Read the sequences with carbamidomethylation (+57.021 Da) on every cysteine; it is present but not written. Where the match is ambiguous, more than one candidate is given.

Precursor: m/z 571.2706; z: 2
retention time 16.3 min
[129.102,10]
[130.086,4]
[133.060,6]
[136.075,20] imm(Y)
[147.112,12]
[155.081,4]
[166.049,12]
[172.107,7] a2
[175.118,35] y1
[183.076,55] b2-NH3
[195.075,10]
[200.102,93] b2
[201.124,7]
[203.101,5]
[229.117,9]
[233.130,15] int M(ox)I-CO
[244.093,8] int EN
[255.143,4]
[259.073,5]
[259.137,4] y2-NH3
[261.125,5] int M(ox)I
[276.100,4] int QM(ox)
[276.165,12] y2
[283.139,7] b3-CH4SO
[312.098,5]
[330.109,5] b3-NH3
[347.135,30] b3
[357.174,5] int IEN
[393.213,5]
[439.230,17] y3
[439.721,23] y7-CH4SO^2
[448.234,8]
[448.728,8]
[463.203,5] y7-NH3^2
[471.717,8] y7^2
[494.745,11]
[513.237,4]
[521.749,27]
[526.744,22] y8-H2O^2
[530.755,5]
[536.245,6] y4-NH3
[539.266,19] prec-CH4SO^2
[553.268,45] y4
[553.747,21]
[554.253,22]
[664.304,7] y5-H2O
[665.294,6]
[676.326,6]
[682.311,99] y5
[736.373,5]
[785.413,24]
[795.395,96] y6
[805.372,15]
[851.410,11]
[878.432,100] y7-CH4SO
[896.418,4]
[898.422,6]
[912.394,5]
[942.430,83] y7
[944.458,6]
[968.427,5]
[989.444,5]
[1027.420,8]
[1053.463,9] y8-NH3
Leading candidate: AQM(ox)IENYTR [near certain, 99%]
Modifications: oxidation on M3
Elemental formula: C47H76N14O17S
Intensity explained: 73%
From protein: Ribosome-binding protein 1 (tcc-1, Q9GRZ9)
Precursor neutral mass: 1140.527 Da
Residues whose order the peaks leave open: A1-Q2

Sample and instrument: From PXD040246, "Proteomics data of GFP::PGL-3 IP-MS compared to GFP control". Material from Caenorhabditis elegans was analysed. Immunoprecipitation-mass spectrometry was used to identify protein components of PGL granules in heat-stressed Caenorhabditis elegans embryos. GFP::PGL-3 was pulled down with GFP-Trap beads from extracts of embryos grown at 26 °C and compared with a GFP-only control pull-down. The protein sample was treated with trypsin for digestion. Mass spectrometer: Orbitrap Exploris 480. Fragmentation method: HCD.